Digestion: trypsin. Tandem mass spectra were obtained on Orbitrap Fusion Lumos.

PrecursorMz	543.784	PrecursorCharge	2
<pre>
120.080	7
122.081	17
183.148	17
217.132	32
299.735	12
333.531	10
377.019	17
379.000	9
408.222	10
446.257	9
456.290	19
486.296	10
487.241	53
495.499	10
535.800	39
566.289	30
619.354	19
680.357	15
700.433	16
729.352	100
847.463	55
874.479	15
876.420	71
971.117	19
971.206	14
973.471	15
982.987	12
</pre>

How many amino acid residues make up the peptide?
Residue count: 10.

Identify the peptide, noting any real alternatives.
LPFYGTGFGK [0.99]

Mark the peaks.
120.080: F immonium, 183.148: a2, 408.222: y4, 487.241: y9(2+), 566.289: y6, 729.352: y7, 876.420: y8, 973.471: y9

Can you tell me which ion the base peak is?
That's y7 at m/z 729.352, in other words the last 7 residues (YGTGFGK), charge 1+.

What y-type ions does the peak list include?
y4, y6, y7, y8 and y9.

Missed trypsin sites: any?
None.

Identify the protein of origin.
N-acetylglucosaminylphosphatidylinositol deacetylase (SS50377_10784, V6LYX9), residues 392 to 401.